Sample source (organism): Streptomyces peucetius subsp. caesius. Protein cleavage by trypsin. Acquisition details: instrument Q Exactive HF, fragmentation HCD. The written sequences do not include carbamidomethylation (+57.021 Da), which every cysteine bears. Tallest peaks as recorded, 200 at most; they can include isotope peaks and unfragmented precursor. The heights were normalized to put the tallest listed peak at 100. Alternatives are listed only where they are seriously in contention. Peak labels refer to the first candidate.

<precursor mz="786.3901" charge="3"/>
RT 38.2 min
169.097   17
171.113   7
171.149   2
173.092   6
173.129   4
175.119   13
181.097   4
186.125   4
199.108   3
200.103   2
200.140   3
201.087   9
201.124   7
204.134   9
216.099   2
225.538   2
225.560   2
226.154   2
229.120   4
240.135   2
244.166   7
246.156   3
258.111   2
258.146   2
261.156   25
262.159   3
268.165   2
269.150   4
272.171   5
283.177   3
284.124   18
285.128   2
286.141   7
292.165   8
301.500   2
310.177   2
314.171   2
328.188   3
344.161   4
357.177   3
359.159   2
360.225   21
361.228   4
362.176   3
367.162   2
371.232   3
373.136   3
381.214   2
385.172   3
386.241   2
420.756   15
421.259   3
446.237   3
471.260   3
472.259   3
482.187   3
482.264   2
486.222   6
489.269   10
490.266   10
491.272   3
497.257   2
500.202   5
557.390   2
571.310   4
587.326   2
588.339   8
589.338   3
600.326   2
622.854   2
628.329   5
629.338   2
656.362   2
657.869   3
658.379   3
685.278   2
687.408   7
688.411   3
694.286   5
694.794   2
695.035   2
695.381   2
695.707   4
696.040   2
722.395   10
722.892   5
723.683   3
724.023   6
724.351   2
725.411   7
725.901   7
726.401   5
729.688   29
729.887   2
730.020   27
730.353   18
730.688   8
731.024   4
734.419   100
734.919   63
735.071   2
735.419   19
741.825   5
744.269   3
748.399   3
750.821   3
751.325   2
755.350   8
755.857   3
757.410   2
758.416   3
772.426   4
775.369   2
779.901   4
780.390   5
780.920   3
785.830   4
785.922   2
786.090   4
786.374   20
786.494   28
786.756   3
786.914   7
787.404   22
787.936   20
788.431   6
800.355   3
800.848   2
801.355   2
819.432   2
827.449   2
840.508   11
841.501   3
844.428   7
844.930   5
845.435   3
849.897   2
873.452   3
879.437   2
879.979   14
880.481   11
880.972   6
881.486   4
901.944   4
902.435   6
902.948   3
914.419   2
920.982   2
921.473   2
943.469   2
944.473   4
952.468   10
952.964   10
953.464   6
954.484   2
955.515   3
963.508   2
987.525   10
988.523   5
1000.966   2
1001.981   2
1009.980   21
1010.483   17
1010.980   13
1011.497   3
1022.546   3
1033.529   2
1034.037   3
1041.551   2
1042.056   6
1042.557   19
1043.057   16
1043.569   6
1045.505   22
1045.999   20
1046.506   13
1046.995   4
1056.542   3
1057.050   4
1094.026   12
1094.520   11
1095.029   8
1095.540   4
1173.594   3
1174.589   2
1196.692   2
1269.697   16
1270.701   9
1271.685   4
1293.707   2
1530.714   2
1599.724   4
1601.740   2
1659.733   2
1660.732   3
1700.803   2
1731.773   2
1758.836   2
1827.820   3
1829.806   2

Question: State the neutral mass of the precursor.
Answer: 2356.148 Da = 3 × (m/z − 1.00728).

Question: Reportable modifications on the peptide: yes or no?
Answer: None.

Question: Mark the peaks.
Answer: 171.113 [b2]; 186.125 [y2-H2O]; 204.134 [y2]; 258.111 [internal EAG]; 261.156 [y3]; 262.159 [y3 iso1]; 268.165 [b3]; 284.124 [internal PAD]; 285.128 [internal PAD iso1]; 286.141 [internal EVG]; 310.177 [internal VVE-H2O]; 328.188 [internal VVE]; 360.225 [y4]; 361.228 [y4 iso1]; 373.136 [internal DEAG]; 385.172 [internal PADT]; 471.260 [y5-H2O]; 489.269 [y5]; 500.202 [internal PADTD]; 571.310 [y6-NH3]; 588.339 [y6]; 589.338 [y6 iso1]; 657.869 [y13^2]; 687.408 [y7]; 688.411 [y7 iso1]; 722.395 [y14^2]; 722.892 [y14^2 iso1]; 729.688 [y21^3]; 730.020 [y21^3 iso1]; 730.353 [y21^3 iso2]; 730.688 [y21^3 iso3]; 779.901 [y15^2]; 780.390 [precursor-H2O^3]; 844.428 [y16^2]; 844.930 [y16^2 iso1]; 845.435 [y16^2 iso2]; 901.944 [y17^2]; 943.469 [y18-H2O^2]; 952.468 [y18^2]; 952.964 [y18^2 iso1]; 953.464 [y18^2 iso2]; 1000.966 [y19-H2O^2]; 1009.980 [y19^2]; 1010.483 [y19^2 iso1]; 1010.980 [y19^2 iso2]; 1045.505 [y20^2]; 1045.999 [y20^2 iso1]; 1046.506 [y20^2 iso2]; 1094.026 [y21^2]; 1094.520 [y21^2 iso1]; 1095.029 [y21^2 iso2]; 1095.540 [y21^2 iso3]

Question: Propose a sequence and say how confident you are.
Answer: AVPADTDEDEAGRETIVVEVGGK - near certain, 99%